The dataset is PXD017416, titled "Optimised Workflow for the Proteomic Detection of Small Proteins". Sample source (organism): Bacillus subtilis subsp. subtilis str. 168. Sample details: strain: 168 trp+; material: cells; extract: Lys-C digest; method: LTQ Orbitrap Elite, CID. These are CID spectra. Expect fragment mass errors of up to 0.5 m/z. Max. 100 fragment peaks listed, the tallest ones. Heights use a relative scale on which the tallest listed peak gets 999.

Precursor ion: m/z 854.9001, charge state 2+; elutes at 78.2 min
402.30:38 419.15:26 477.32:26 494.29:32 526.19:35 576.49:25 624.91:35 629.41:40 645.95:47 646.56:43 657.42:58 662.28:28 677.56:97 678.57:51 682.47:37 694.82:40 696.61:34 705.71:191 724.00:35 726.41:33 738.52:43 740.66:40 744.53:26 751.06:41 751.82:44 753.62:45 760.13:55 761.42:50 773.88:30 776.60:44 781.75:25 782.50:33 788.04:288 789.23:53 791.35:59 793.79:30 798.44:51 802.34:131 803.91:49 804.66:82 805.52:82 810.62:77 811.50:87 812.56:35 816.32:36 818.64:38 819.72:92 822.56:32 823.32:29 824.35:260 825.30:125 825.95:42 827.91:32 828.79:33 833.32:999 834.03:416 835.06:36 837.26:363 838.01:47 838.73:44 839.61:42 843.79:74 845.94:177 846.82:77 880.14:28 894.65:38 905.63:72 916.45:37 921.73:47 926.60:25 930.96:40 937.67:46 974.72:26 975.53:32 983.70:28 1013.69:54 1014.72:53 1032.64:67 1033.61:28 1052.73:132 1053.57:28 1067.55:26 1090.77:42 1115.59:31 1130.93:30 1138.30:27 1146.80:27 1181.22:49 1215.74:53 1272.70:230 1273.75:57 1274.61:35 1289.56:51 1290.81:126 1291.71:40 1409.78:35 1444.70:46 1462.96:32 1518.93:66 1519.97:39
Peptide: unknown